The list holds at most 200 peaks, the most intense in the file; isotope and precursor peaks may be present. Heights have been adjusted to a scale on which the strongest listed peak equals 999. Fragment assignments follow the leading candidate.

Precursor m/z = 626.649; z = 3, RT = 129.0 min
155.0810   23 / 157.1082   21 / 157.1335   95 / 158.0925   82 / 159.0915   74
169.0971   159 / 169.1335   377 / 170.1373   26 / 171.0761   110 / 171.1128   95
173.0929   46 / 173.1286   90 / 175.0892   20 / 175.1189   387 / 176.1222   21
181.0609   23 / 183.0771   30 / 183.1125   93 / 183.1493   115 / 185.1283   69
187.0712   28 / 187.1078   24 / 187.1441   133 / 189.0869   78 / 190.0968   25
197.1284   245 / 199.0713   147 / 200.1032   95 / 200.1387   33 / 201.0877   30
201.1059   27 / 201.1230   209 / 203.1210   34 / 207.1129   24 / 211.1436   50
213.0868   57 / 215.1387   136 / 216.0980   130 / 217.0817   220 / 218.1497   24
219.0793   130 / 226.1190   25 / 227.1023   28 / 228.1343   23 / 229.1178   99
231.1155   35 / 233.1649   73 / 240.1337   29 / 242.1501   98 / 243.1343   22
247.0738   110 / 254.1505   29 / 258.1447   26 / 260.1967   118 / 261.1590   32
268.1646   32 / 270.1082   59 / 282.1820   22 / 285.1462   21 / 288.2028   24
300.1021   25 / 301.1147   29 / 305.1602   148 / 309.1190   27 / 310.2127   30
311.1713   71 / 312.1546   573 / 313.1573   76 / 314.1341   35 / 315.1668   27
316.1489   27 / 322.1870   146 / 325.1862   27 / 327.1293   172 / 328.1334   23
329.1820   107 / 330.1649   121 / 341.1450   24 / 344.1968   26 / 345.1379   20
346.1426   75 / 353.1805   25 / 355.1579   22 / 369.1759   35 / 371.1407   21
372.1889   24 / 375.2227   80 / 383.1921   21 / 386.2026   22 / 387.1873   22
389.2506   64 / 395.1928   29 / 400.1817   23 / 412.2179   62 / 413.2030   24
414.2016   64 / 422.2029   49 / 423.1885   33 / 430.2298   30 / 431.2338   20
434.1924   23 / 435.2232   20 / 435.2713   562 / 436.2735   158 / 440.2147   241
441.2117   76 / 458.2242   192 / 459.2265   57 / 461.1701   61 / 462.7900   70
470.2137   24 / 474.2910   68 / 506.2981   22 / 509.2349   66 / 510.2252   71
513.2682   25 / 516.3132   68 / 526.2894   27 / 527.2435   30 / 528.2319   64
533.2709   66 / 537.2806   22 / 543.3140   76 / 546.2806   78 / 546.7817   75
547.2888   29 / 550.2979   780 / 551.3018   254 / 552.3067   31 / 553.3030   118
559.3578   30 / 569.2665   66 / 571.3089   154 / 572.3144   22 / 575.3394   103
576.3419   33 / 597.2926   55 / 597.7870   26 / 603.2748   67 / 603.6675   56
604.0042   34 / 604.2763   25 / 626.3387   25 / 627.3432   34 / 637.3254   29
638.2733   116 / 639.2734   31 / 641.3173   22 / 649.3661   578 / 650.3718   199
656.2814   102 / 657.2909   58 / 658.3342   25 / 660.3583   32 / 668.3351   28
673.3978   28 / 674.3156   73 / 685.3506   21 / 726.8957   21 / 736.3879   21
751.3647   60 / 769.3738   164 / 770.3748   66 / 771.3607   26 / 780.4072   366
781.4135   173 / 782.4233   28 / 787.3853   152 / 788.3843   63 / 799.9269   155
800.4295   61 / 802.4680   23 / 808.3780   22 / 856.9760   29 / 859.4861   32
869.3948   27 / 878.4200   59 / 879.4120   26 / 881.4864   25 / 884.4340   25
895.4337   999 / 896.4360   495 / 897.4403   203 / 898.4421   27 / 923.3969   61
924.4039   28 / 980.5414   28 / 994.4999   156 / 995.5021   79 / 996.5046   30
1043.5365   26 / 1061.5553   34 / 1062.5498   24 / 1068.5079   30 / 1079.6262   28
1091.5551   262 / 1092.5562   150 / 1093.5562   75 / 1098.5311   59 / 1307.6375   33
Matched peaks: 157.1082 (y1-H2O); 158.0925 (y1-NH3); 169.1335 (int(PV-CO)); 170.1373 (int(PV-CO) isotope); 173.1286 (int(LS-CO)); 175.1189 (y1); 176.1222 (y1 isotope); 183.1125 (int(LS-H2O)); 189.0869 (int(SE-CO)); 197.1284 (int(PV)); 199.0713 (int(SE-H2O)); 201.1230 (int(LS)); 203.1210 (int(MV-CO)); 215.1387 (int(EI-CO)); 217.0817 (int(SE)); 219.0793 (int(DM-CO)); 227.1023 (int(EP)); 229.1178 (int(DI)); 231.1155 (int(MV)); 233.1649 (int(IF-CO)); 240.1337 (int(GLS-H2O)); 242.1501 (b3); 243.1343 (int(EI)); 247.0738 (int(DM)); 258.1447 (int(GLS)); 261.1590 (int(IF)); 305.1602 (y2-NH3); 311.1713 (b4-H2O); 312.1546 (int(PVD)); 313.1573 (int(PVD) isotope); 314.1341 (int(SEP)); 322.1870 (y2); 325.1862 (y5 2+); 329.1820 (b4); 330.1649 (int(LSE)); 346.1426 (int(VDM)); 387.1873 (int(GLSE)); 413.2030 (int(SEPV)); 430.2298 (a5); 435.2713 (y3); 436.2735 (y3 isotope); 440.2147 (b5-H2O); 458.2242 (b5); 459.2265 (int(MVDI)); 461.1701 (int(DMVD)); 533.2709 (y4-NH3); 537.2806 (y9-H2O 2+); 543.3140 (a6); 546.2806 (y9 2+); 546.7817 (y9 2+ isotope); 550.2979 (y4); 551.3018 (y4 isotope); 552.3067 (y4 2nd isotope); 553.3030 (b6-H2O); 571.3089 (b6); 572.3144 (b6 isotope); 649.3661 (y5); 650.3718 (y5 isotope); 657.2909 (int(PVDMVD)); 658.3342 (b7); 769.3738 (b8-H2O); 770.3748 (b8-H2O isotope); 780.4072 (y6); 781.4135 (y6 isotope); 782.4233 (y6 2nd isotope); 787.3853 (b8); 788.3843 (b8 isotope); 884.4340 (b9); 895.4337 (y7); 896.4360 (y7 isotope); 897.4403 (y7 2nd isotope); 898.4421 (y7 3rd isotope); 994.4999 (y8); 995.5021 (y8 isotope); 996.5046 (y8 2nd isotope); 1091.5551 (y9); 1092.5562 (y9 isotope); 1093.5562 (y9 2nd isotope); 1098.5311 (b11); 1307.6375 (y11)
Candidates:
* AGLSEISEPVDMVDIFR 0.99
Chemical formula: C82H132N20O28S
Theoretical neutral mass: 1876.9241 Da
Share of listed intensity explained: 68%
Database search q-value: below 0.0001
From protein: CoA-binding domain protein (SPO1153, Q5LUA2)
Position in protein: 67-83
Species: Ruegeria pomeroyi
Measured neutral mass: 1876.925 Da
Order not fixed by the main ion series: A1-L3
Likely interfering peptide: VADNITAMSDGNLTVDLK/3 at m/z 626.31, with 171.1128 (b2); 260.1967 (y2); 375.2227 (y3); 400.1817 (b4); 474.2910 (y4); 513.2682 (b5); 575.3394 (y5); 685.3506 (b7); 802.4680 (y7); 859.4861 (y8)

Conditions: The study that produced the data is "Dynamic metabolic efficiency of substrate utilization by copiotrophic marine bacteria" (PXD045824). The study covers Alteromonas macleodii and Ruegeria pomeroyi DSS-3. Conditions of this sample: strain: DSS-3; material: cells; medium: glucose + acetate. The proteins were cleaved with trypsin. Instrument = Orbitrap Fusion.